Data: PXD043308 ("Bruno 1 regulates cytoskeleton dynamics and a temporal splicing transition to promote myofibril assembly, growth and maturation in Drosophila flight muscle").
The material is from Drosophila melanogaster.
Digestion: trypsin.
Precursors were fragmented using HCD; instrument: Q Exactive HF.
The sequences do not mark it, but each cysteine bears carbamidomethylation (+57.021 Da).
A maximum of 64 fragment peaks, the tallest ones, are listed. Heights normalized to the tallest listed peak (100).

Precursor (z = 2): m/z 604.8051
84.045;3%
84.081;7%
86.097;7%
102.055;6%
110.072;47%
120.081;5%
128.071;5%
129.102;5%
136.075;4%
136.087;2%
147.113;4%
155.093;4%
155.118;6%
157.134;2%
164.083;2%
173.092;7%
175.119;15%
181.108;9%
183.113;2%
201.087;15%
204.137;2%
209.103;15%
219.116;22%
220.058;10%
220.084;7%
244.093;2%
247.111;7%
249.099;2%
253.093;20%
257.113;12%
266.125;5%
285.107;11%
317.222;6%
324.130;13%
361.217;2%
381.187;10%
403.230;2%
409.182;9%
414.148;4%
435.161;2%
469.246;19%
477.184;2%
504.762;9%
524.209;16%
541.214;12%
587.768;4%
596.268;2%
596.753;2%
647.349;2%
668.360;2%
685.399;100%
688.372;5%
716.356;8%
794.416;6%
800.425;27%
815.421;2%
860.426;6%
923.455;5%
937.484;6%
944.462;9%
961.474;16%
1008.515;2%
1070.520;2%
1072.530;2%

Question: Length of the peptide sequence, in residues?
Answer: Peptide length = 11 residues.

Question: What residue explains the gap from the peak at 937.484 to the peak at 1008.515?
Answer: Between the peaks lies a gap of 71.031, matching alanine (A), for which the residue mass is 71.037.

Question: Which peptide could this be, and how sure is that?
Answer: AEAHDPNLSVR 99%

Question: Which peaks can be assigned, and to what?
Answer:
y1 +R 175.12
y3 +SV 361.22
y6 +PNL 685.40
y7 +D 800.43
y8 +H 937.48
y8++ 469.25
y9 +A 1008.52
y9++ 504.76
b2 +AE 201.09
b4 +AH 409.18
b5 +D 524.21
a2 173.09
a4 381.19
int AH-CO 181.11
int AH 209.10
int HD 253.09
int AHD 324.13
imm(E-H2O) 84.05
imm(L/I) 86.10
imm(E) 102.06
imm(H) 110.07

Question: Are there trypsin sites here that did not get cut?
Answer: Count: 0.

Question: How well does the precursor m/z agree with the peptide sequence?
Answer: The calculated value is m/z 604.8046, and the resulting error is +0.9 ppm.

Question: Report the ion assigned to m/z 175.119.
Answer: The peak at m/z 175.119 is assigned to y1, which represents the last residue (R), charge 1+.

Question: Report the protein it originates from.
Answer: Protein Obscurin (Obsc, A8DYP0), residues 418 to 428.